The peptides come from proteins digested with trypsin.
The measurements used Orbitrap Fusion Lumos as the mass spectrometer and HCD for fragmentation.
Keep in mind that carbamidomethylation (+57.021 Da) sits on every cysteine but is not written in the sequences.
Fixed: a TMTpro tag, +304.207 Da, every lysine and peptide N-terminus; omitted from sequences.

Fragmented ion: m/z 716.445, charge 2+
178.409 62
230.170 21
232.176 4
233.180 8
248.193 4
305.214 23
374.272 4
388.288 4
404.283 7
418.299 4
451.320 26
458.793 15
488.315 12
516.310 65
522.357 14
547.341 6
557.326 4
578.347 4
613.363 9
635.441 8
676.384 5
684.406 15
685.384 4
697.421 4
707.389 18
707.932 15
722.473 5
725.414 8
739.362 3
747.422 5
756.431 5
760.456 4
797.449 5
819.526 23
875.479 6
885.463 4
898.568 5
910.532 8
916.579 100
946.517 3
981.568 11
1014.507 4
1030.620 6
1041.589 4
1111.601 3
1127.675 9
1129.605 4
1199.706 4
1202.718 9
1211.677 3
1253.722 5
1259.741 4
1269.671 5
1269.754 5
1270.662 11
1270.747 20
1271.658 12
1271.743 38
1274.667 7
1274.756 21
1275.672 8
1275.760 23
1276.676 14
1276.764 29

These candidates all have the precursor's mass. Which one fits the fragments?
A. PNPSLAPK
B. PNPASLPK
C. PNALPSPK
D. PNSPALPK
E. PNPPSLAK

E
Matches among the b and y ions: 8 for A, 9 for B, 6 for C, 6 for D and 13 for E.

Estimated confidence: 99%
Fragment annotation:
| m/z | ion |
|---|---|
| 305.214 | intact tag |
| 374.272 | a1 |
| 451.320 | y1 |
| 458.793 | y6(2+) |
| 488.315 | a2 |
| 516.310 | b2 |
| 522.357 | y2 |
| 613.363 | b3 |
| 635.441 | y3 |
| 707.932 | precursor-NH3(2+) |
| 722.473 | y4 |
| 797.449 | b5 |
| 819.526 | y5 |
| 898.568 | y6-H2O |
| 910.532 | b6 |
| 916.579 | y6 |
| 981.568 | b7 |
| 1030.620 | y7 |